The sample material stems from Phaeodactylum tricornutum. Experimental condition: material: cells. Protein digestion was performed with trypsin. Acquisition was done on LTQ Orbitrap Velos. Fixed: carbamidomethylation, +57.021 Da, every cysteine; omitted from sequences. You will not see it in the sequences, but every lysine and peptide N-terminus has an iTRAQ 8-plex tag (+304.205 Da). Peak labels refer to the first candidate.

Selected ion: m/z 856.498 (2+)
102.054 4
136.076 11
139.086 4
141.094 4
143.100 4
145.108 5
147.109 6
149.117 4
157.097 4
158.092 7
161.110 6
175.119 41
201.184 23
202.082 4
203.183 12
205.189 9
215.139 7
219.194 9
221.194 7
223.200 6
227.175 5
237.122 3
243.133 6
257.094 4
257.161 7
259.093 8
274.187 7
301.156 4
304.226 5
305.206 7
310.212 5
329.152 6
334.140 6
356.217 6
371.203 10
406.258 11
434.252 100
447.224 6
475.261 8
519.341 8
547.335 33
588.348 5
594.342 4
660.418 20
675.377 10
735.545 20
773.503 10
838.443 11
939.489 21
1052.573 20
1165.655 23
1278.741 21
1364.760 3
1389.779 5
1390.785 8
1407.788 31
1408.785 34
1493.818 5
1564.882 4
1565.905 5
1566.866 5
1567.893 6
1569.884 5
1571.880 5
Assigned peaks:
175.119 y1
274.187 y2
475.261 y4
588.348 y5
675.377 y6
838.443 y7
939.489 y8
1052.573 y9
1165.655 y10
1278.741 y11
434.252 b1
547.335 b2
660.418 b3
773.503 b4
158.092 y1-NH3
257.161 y2-NH3
371.203 y3-NH3
406.258 a1
519.341 a2
202.082 int. SN
215.139 int. LT
227.175 int. IL
102.054 imm(E)
136.076 imm(Y)
Likeliest peptide: EILLTYSLSNVR [very strong]
Elemental formula: C70[13C]7H130N19[15N]O23; Explained intensity: 57%; Cleavages seen: 10 of 11; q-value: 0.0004; Taxon: Phaeodactylum tricornutum; Precursor neutral mass: 1710.981 Da